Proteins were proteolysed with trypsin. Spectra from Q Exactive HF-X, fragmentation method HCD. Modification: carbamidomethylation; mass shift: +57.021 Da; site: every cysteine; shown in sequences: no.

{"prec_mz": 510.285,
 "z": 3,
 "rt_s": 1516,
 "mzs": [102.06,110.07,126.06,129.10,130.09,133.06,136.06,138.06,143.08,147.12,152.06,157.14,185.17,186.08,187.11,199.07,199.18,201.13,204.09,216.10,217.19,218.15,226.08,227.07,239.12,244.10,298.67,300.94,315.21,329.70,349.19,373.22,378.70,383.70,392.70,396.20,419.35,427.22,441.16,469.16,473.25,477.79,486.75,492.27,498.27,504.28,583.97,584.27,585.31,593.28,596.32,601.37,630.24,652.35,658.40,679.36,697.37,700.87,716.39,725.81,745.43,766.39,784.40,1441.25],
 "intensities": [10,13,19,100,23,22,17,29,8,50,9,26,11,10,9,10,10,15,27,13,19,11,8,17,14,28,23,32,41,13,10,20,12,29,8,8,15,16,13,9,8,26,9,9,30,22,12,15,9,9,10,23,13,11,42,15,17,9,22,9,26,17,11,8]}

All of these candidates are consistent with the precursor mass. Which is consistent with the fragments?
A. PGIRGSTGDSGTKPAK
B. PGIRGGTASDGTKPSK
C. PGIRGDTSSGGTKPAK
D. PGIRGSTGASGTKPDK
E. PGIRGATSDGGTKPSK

Option: C; peptide: PGIRGDTSSGGTKPAK. b and y ions matched to peaks: 5 for A, 2 for B, 15 for C, 2 for D and 2 for E.

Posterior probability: 99%
Fragment matches:
129.10,y1-18
130.09,y1-17
147.12,y1
201.13,y2-17
216.10,int(GGT)
218.15,y2
298.67,b6^2+
315.21,y3
329.70,y7^2+
349.19,b7^2+
373.22,y8^2+
383.70,b8-18^2+
392.70,b8^2+
427.22,b9-18^2+
504.28,parent-18^3+
596.32,b6
601.37,y6
658.40,y7
679.36,b7-18
697.37,b7
716.39,y15^2+
745.43,y8
766.39,b8-18
784.40,b8